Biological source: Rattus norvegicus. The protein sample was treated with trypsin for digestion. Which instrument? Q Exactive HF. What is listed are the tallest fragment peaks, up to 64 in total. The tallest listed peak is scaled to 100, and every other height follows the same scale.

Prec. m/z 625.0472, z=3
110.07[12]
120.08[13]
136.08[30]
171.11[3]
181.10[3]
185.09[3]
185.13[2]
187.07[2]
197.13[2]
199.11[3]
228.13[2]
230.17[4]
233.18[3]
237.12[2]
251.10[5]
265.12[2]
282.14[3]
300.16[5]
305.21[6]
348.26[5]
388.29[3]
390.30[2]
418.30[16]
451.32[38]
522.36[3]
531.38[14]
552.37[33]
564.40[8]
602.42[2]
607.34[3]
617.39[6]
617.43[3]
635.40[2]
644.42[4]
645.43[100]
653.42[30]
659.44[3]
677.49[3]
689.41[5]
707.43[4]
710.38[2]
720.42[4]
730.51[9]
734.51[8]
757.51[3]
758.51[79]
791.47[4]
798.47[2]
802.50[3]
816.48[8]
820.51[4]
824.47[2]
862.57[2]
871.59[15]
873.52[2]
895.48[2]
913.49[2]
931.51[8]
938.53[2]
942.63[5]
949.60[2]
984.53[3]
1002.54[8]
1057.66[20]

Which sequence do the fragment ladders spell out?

From precursor m/z 625.0472 and charge 3+, the neutral mass comes to 1872.120 Da.

We read the y series from the C-terminus, starting from water plus a proton (19.018):
y1 451.32: +432.30 = K(+304.21)
y2 552.37: +101.05 = T
y3 653.42: +101.05 = T
y4 816.48: +163.06 = Y
y5 931.51: +115.03 = D
y6 1002.54: +71.03 = A
Step from the last y ion to MH+: 870.59 = a gap, not read here

b ladder from the N-terminus, baseline proton = 1.007:
b1 418.30: +417.29 = L/I with the terminal +304.21
b2 531.38: +113.08 = L/I
b3 645.43: +114.05 = N
b4 758.51: +113.08 = L/I
b5 871.59: +113.08 = L/I
b6 942.63: +71.04 = A
b7 1057.66: +115.03 = D

With a calculated mass of 1872.122 Da, [+304.2071]-LLNILADYTTK[+304.2071] is the matched peptide. The steps do not tell L from I, so the letters chosen there are not shown by the ladders.

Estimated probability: 99%
Annotation: 451.32 (y1 +K[+304.2071]); 552.37 (y2 +T); 653.42 (y3 +T); 816.48 (y4 +Y); 931.51 (y5 +D); 1002.54 (y6 +A); 418.30 (b1 +[+304.2071]-L); 531.38 (b2 +L); 645.43 (b3 +N); 758.51 (b4 +I); 871.59 (b5 +L); 942.63 (b6 +A); 1057.66 (b7 +D); 635.40 (y3-H2O); 798.47 (y4-H2O); 913.49 (y5-H2O); 984.53 (y6-H2O); 390.30 (a1); 617.43 (a3); 730.51 (a4); 185.13 (int. LA); 187.07 (int. AD); 228.13 (int. LN); 237.12 (int. YT-CO); 265.12 (int. YT); 300.16 (int. LAD); 136.08 (immonium Y); 305.21 (tag ion)